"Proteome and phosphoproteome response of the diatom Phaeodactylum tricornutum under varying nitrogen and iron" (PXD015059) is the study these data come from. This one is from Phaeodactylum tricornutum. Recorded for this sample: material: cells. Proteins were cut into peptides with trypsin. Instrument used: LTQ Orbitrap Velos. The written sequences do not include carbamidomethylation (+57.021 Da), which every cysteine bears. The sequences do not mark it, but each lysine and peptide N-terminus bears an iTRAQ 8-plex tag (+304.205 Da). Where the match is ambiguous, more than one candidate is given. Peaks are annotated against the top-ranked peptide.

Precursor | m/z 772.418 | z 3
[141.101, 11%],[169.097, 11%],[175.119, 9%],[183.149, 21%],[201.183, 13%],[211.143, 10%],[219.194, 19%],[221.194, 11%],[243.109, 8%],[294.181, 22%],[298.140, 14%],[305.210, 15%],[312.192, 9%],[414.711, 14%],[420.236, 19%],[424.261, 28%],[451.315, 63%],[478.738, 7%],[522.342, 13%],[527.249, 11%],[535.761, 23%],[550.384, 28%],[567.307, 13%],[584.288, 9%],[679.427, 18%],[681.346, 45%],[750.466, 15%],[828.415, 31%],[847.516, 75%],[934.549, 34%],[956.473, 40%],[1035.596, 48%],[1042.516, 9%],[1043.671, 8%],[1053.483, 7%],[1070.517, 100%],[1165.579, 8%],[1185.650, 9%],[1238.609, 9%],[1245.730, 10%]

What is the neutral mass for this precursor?
2314.232 Da, from (m/z − 1.00728) × 3.

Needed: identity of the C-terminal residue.
K = lysine.

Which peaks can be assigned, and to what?
y1 +K 451.315 | y2 +V 550.384 | y3 +E 679.427 | y4 +A 750.466 | y5 +P 847.516 | y5(2+) 424.261 | y6 +S 934.549 | y7 +T 1035.596 | y9 +PL 1245.730 | b1 +D 420.236 | b2 +F 567.307 | b3 +N 681.346 | b4 +F 828.415 | b5 +Q 956.473 | b6 +N 1070.517 | b6-NH3 1053.483 | a6 1042.516 | internal PA-CO 141.101 | internal PA 169.097 | internal PL-CO 183.149 | internal PL 211.143 | internal QN 243.109 | internal PLT-H2O 294.181 | internal PAE 298.140 | internal PLT 312.192 | whole tag 305.210

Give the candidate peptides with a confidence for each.
DFNFQNPLTSPAEVK
Conf.: 0.99

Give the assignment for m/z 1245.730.
Assignment for m/z 1245.730: y9, i.e. the last 9 residues (PLTSPAEVK), charge 1+.

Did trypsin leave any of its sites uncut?
Zero missed sites.

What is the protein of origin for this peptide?
SnoaL-like domain-containing protein (PTTT1_LOCUS38016, A0A8J9X7L3), residues 267 to 281.